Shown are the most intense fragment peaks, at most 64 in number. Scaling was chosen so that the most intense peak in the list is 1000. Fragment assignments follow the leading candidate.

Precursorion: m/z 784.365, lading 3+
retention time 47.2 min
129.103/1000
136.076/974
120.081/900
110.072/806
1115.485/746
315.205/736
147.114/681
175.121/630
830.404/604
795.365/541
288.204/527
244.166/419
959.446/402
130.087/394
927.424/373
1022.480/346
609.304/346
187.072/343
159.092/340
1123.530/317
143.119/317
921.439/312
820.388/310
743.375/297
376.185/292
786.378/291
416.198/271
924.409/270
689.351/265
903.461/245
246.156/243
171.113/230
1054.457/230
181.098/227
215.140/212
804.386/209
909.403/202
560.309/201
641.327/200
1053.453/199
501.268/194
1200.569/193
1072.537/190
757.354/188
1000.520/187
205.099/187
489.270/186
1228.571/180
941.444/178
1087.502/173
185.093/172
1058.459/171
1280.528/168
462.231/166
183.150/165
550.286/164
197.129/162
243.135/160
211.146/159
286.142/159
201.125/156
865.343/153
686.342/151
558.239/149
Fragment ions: y1-H2O = 129.103, y1-NH3 = 130.087, a2 = 143.119, y1 = 147.114, b2 = 171.113, y3 = 376.185, y4 = 489.270, b11(2+) = 558.239, y5 = 560.309, y6 = 689.351, b15-H2O(2+) = 757.354, y7 = 820.388, b9-H2O = 909.403, y8 = 921.439, b9 = 927.424, y9 = 1022.480, b10 = 1058.459, b11 = 1115.485, y10 = 1123.530, a12 = 1200.569, b12 = 1228.571
Proposed sequence: LGRPEDDGSMGITTTMQ(deam)AINDK
How sure: secure, 99%
Monoisotopic mass: 2350.0781 Da
Cleavages seen: 13 of 21
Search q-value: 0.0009
Order not fixed by the main ion series: L1-G2, R3-S9, N20-D21

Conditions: Peptides were produced with trypsin as the protease. The technique used to fragment the peptides was HCD.